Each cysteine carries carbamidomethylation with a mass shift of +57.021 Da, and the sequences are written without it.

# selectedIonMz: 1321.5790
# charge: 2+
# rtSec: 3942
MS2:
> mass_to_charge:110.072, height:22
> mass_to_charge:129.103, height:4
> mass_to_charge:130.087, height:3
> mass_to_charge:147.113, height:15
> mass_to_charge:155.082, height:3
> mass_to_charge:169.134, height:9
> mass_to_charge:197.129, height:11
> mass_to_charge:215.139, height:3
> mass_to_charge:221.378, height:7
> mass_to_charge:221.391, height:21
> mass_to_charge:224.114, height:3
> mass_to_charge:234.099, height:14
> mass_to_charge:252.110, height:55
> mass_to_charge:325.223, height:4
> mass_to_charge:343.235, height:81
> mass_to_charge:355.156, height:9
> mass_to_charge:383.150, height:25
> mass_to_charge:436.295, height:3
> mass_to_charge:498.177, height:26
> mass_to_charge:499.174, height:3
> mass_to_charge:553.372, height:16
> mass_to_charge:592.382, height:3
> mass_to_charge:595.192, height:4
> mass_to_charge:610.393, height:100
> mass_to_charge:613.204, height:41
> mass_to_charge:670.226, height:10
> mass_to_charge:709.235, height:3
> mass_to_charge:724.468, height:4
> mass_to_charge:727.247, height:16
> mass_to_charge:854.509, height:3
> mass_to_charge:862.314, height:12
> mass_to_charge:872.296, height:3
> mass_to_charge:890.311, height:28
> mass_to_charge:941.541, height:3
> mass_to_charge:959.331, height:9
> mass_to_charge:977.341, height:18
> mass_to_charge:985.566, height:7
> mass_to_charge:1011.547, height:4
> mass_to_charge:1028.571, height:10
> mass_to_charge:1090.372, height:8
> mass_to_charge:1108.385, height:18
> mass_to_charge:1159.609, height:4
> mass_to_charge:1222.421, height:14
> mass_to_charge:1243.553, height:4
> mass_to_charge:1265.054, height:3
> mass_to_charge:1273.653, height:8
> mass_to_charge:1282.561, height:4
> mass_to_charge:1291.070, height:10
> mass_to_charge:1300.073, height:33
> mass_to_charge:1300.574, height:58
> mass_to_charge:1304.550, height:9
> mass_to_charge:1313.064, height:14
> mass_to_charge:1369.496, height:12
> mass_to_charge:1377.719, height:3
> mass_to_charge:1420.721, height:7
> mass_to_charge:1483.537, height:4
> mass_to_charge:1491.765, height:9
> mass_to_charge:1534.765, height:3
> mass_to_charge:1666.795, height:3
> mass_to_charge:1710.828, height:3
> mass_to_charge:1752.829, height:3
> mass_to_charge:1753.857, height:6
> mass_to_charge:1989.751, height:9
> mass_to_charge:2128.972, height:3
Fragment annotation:
m/z 110.072: imm(H)
m/z 129.103: y1-H2O
m/z 130.087: y1-NH3
m/z 147.113: y1
m/z 155.082: GP internal
m/z 169.134: PV-CO internal
m/z 197.129: PV internal
m/z 224.114: a3
m/z 234.099: b3-H2O
m/z 252.110: b3
m/z 325.223: y3-H2O
m/z 343.235: y3
m/z 355.156: a4
m/z 383.150: b4
m/z 498.177: b5
m/z 553.372: y5
m/z 595.192: b6-H2O
m/z 610.393: y6
m/z 613.204: b6
m/z 670.226: b7
m/z 709.235: b8-H2O
m/z 727.247: b8
m/z 854.509: y8
m/z 862.314: a9
m/z 872.296: b9-H2O
m/z 890.311: b9
m/z 941.541: y9
m/z 959.331: b10-H2O
m/z 977.341: b10
m/z 1011.547: y10-NH3
m/z 1028.571: y10
m/z 1090.372: b11-H2O
m/z 1108.385: b11
m/z 1159.609: y11
m/z 1222.421: b12
m/z 1273.653: y12
m/z 1313.064: precursor-NH3²⁺
m/z 1369.496: b13
m/z 1420.721: y13
m/z 1483.537: b14
m/z 1534.765: y14
m/z 1752.829: y16
Best hit: GGHMDDGGYSMNFNMSSSR[Deamidated]GPLPVK
Assignment confidence: 0.99
Chemical formula: C110H168N32O38S3
Calculated monoisotopic mass: 2641.1359 Da
Matched intensity: 76%
Cleavages seen: 19 of 24
Neutral mass: 2641.143 Da

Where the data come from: Origin (species): Homo sapiens. Sample conditions: material: kidney tissue; method: LC-MS/MS, Q Exactive HF. Peptides were produced with trypsin as the protease. Tandem mass spectra were obtained by HCD.